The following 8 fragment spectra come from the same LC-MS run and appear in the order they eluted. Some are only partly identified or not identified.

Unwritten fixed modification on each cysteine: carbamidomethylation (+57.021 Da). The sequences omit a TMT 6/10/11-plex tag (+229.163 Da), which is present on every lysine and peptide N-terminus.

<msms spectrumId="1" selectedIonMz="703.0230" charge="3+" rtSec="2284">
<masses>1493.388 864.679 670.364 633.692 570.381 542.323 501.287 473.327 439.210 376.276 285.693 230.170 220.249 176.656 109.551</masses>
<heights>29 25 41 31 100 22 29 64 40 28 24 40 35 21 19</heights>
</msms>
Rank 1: SRS(ph)PGTPAGEGSGSPPK, weak; else SRSPGTPAGEGSGS(ph)PPK, very weak; else SRSPGT(ph)PAGEGSGSPPK, very weak; else S(ph)RSPGTPAGEGSGSPPK, very weak
Localization is not certain.
Annotated peaks (top candidate): 230.170 tag ion; 285.693 y3²⁺; 376.276 y1; 439.210 b6-H2O²⁺; 473.327 y2; 542.323 b3-H3PO4; 570.381 y3; 670.364 precursor-H3PO4³⁺

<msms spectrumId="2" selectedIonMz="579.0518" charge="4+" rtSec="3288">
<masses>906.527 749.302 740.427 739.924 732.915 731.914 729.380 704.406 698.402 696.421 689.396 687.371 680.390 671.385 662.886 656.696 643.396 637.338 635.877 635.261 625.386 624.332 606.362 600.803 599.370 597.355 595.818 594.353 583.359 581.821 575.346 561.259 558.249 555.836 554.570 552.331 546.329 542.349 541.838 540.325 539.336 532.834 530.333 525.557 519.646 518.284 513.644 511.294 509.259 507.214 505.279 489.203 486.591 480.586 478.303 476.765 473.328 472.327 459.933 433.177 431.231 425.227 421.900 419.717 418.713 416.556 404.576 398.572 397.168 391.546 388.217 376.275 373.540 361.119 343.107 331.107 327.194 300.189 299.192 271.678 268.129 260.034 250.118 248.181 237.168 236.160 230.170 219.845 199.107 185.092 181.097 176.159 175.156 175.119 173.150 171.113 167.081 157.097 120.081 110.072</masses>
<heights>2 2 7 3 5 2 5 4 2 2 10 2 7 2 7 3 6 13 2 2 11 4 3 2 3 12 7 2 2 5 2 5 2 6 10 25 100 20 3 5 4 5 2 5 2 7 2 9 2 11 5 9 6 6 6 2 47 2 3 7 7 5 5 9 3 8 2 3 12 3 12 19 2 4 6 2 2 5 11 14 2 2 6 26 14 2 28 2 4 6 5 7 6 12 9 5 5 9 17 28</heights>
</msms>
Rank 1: S(ph)PTKTHTPSPTS(ph)PK, very strong
Annotated peaks: 110.072 immonium H; 230.170 tag ion; 237.168 y2²⁺; 271.678 y3-H3PO4²⁺; 376.275 y1; 397.168 b1; 419.717 y5²⁺; 431.231 b7³⁺; 473.328 y2; 476.765 b4²⁺; 478.303 b5-H3PO4²⁺; 518.284 b5-H2O²⁺; 542.349 y3-H3PO4; 581.821 y9-H3PO4²⁺; 595.818 b6²⁺; 597.355 b7-H3PO4²⁺; 637.338 b7-H2O²⁺; 643.396 y4-H3PO4; 689.396 b9-H3PO4²⁺; 729.380 b9-H2O²⁺

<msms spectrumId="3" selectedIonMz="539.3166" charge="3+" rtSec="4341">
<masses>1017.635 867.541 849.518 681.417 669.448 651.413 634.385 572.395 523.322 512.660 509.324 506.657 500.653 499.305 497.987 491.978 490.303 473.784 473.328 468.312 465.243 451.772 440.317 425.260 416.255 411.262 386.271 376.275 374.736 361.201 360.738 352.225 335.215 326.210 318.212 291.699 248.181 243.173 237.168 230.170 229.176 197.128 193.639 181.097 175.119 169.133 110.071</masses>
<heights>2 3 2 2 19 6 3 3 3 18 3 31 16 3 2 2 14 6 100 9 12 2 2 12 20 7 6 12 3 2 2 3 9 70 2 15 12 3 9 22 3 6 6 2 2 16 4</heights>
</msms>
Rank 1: RVPS(ph)PTPVPK, very strong
Annotated peaks: 169.133 int(VP-CO); 193.639 b1²⁺; 197.128 int(VP); 230.170 tag ion; 237.168 y2²⁺; 243.173 b2²⁺; 291.699 b3²⁺; 326.210 b4-H3PO4²⁺; 374.736 b5-H3PO4²⁺; 376.275 y1; 386.271 b1; 425.260 b6-H3PO4²⁺; 465.243 b6-H2O²⁺; 468.312 b2-NH3; 473.328 y2; 473.784 b7-H3PO4²⁺; 506.657 precursor-H3PO4³⁺; 523.322 b8-H3PO4²⁺; 572.395 y3; 651.413 b4-H3PO4; 669.448 y4; 849.518 b6-H3PO4; 867.541 y6

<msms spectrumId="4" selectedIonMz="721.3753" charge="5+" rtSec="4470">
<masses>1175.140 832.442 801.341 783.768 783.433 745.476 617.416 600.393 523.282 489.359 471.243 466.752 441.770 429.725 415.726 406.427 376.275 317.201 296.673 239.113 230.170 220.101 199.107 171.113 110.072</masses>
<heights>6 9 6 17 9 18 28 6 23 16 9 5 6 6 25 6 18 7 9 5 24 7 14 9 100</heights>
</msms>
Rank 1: SHS(ph)PTHTPTPETKPPTEDELHQQIK, strong
Annotated peaks: 110.072 immonium H; 171.113 int(PT-CO); 199.107 int(PT); 230.170 tag ion; 239.113 int(TH); 317.201 b1; 376.275 y1; 429.725 b6-H3PO4²⁺; 441.770 y5²⁺; 489.359 y2; 523.282 b3-H3PO4; 600.393 y3-NH3; 617.416 y3; 745.476 y4; 783.433 y16³⁺; 783.768 y16³⁺+i; 801.341 b5-H2O; 832.442 y12²⁺

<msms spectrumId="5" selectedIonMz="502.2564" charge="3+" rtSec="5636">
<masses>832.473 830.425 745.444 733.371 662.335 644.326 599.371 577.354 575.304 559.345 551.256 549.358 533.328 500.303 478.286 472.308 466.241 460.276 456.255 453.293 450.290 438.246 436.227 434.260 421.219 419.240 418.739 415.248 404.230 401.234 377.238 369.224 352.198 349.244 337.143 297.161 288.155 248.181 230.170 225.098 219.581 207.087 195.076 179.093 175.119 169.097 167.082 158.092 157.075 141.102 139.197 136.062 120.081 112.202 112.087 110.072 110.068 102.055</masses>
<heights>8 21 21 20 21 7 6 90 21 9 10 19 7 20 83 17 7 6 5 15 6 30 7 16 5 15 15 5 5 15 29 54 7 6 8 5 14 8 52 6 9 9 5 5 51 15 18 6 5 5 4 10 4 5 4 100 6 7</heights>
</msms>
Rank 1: FTVPASHS(ph)PPR, very strong
Annotated peaks: 110.072 immonium H; 112.087 immonium R-NH3; 120.081 immonium F; 141.102 int(PA-CO); 158.092 y1-NH3; 169.097 int(PA); 175.119 y1; 207.087 int(SH-H2O); 225.098 int(SH); 230.170 tag ion; 288.155 y5-H3PO4²⁺; 337.143 y5²⁺; 349.244 a1; 352.198 y3-NH3; 369.224 y3; 377.238 b1; 438.246 y4-H3PO4; 450.290 a2; 460.276 b2-H2O; 478.286 b2; 549.358 a3; 559.345 b3-H2O; 575.304 y5-H3PO4; 577.354 b3; 662.335 y6-H3PO4; 733.371 y7-H3PO4; 745.444 b5; 830.425 y8-H3PO4; 832.473 b6

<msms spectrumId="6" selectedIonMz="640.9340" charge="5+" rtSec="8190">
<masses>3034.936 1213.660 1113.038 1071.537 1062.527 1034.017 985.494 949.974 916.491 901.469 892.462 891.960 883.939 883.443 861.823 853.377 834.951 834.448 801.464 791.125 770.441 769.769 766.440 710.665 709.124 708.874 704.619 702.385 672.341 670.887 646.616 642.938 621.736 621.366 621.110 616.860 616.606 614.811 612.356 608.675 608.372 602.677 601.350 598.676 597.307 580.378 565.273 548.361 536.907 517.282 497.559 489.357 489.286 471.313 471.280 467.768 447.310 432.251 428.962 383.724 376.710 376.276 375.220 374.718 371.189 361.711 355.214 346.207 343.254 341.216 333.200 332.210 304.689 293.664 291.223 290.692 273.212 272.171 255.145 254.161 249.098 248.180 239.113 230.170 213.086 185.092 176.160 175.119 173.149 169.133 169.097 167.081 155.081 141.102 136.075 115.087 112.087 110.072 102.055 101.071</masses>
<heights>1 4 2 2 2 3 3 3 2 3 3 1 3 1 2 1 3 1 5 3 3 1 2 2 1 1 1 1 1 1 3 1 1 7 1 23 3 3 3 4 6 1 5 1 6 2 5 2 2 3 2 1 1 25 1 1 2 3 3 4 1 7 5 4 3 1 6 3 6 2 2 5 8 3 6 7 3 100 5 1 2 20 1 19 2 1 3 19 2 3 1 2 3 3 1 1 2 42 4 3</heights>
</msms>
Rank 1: LQHTGPADDGATRS(ph)PSIDSIQKDPR, weak; else LQHTGPADDGATRSPS(ph)IDSIQKDPR, very weak; else LQHTGPADDGATRSPSIDS(ph)IQKDPR, very weak; else LQHTGPADDGAT(ph)RSPSIDSIQKDPR, very weak
Localization is not certain.
Annotated peaks (top candidate): 101.071 immonium Q; 110.072 immonium H; 112.087 immonium R-NH3; 141.102 int(PA-CO); 155.081 int(GP); 167.081 int(PS-H2O); 169.097 int(PA); 175.119 y1; 185.092 int(PS); 213.086 int(DP); 230.170 tag ion; 239.113 int(HT); 254.161 y2-H2O; 255.145 y2-NH3; 272.171 y2; 304.689 b3²⁺; 343.254 b1; 346.207 b4-H2O²⁺; 355.214 b4²⁺; 374.718 b5-H2O²⁺; 383.724 b5²⁺; 432.251 b6²⁺; 467.768 b7²⁺; 471.313 b2; 580.378 a3; 601.350 int(QKD); 608.372 b3; 766.440 b5

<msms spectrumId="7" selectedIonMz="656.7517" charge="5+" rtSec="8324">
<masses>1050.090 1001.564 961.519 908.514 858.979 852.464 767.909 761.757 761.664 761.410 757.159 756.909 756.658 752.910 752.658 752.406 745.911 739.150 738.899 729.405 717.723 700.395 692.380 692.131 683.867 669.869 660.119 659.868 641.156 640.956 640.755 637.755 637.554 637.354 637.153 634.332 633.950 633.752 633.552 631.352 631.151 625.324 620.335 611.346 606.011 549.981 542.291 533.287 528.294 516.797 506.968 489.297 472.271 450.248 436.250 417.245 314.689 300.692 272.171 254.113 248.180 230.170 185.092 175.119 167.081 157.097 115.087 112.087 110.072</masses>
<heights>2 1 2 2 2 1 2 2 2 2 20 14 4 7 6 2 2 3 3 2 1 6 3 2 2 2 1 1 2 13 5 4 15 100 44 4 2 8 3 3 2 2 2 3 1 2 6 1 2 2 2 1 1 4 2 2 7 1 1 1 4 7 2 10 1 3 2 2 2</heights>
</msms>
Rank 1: AGGGRPSSPSPSVVS(ph)EKEKEELER, very strong
Annotated peaks: 112.087 immonium R-NH3; 175.119 y1; 230.170 tag ion; 314.689 b5²⁺; 417.245 y3; 450.248 b8²⁺; 472.271 b4; 506.968 y8³⁺; 516.797 y6²⁺; 533.287 b10-H2O²⁺; 542.291 b10²⁺; 549.981 y9³⁺; 611.346 b5-NH3; 625.324 b12-H2O²⁺; 634.332 b12²⁺; 637.153 precursor-H3PO4⁵⁺; 637.354 precursor-H3PO4⁵⁺+i; 637.554 precursor-H3PO4⁵⁺+2i; 637.755 precursor-H3PO4⁵⁺+3i; 683.867 b13²⁺; 767.909 b15-H3PO4²⁺; 858.979 y10-H3PO4²⁺; 908.514 y11-H3PO4²⁺; 1001.564 y13-H3PO4²⁺; 1050.090 y14-H3PO4²⁺

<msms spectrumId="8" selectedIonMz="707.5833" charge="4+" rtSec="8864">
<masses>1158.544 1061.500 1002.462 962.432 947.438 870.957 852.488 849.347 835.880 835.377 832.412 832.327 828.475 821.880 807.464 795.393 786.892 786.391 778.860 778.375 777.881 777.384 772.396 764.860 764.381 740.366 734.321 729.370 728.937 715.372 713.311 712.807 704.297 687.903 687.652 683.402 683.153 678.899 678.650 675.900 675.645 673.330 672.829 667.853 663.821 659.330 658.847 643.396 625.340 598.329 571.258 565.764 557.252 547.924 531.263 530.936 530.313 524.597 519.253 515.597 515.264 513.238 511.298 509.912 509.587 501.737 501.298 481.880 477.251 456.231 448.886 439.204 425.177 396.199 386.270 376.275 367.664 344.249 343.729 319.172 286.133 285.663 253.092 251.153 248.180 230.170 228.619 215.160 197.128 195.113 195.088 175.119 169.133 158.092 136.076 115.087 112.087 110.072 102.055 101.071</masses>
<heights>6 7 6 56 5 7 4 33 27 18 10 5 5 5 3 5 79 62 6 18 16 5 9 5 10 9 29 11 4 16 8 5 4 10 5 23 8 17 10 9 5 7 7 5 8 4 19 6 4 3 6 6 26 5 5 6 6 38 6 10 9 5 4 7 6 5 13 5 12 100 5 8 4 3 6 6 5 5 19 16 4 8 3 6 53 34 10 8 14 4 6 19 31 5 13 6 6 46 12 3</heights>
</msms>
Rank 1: RDS(ph)FDDRGPSLNPVLDYDHGSR, very strong
Annotated peaks: 110.072 immonium H; 112.087 immonium R-NH3; 136.076 immonium Y; 158.092 y1-NH3; 169.133 int(PV-CO); 175.119 y1; 195.088 int(HG); 197.128 int(PV); 228.619 y4²⁺; 230.170 tag ion; 251.153 b2²⁺; 253.092 int(DH); 285.663 b3-H3PO4²⁺; 286.133 y5²⁺; 319.172 y3; 367.664 y6²⁺; 386.270 b1; 425.177 y7²⁺; 439.204 y4-NH3; 456.231 y4; 501.298 b2; 557.252 b12³⁺; 571.258 y5; 672.829 b10-H3PO4²⁺; 673.330 b10-H3PO4²⁺+i; 712.807 b10-H2O²⁺; 713.311 b10-H2O²⁺+i; 729.370 b11-H3PO4²⁺; 734.321 y6; 786.391 b12-H3PO4²⁺; 786.892 b12-H3PO4²⁺+i; 832.327 y7-NH3; 832.412 b5-H3PO4; 835.377 b12²⁺; 835.880 b12²⁺+i; 849.347 y7; 947.438 b6-H3PO4; 962.432 y8; 1061.500 y9; 1158.544 y10

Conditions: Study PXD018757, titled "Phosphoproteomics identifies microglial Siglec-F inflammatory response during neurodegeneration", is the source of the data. Taxonomy: Mus musculus. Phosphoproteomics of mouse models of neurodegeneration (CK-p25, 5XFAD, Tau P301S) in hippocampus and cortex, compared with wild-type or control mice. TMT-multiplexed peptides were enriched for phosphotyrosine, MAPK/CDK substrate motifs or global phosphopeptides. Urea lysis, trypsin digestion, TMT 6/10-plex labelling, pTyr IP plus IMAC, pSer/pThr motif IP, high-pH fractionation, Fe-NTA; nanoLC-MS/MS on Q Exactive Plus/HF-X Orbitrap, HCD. Recorded for this sample: method: TMT labelled, phosphopeptide enrichment, LC-MS/MS. enzyme=trypsin. The experiment used HCD for fragmentation.